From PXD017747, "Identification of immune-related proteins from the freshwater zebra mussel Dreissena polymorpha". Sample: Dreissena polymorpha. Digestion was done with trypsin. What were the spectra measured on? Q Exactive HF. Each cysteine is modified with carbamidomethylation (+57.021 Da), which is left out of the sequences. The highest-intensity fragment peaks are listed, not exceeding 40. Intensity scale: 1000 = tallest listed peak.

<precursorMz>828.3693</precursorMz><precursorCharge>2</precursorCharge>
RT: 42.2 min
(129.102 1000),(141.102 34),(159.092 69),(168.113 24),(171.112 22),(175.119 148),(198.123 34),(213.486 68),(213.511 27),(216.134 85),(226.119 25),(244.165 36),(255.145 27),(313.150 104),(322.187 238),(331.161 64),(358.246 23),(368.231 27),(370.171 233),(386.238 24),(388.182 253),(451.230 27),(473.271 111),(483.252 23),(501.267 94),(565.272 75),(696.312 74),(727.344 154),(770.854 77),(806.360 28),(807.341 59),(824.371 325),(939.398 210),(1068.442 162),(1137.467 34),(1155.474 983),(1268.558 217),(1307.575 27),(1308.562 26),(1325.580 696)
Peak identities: 171.112 = internal GI | 175.119 = y1 | 198.123 = internal SK-H2O | 216.134 = internal SK | 313.150 = b3-H2O | 322.187 = y2 | 331.161 = b3 | 370.171 = b4-H2O | 386.238 = internal SKGI | 388.182 = b4 | 451.230 = y3 | 473.271 = a5 | 483.252 = b5-H2O | 501.267 = b5 | 565.272 = y4 | 696.312 = y5 | 727.344 = y12 2+ | 770.854 = y13 2+ | 806.360 = y6-H2O | 807.341 = y6-NH3 | 824.371 = y6 | 939.398 = y7 | 1068.442 = y8 | 1137.467 = y9-H2O | 1155.474 = y9 | 1268.558 = y10 | 1307.575 = y11-H2O | 1308.562 = y11-NH3 | 1325.580 = y11
Candidate: DSKGISEDQMNEFR
Match confidence: 0.99
Close rivals: nothing close
Modifications: none | Elemental formula: C67H106N20O27S | Calculated mass: 1654.7257 Da | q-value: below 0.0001 | From protein: F-actin cross-linking protein (DPMN_090261, A0A9D4KXE1) | Location: 737-750 | Species: Dreissena polymorpha | Observed mass: 1654.724 Da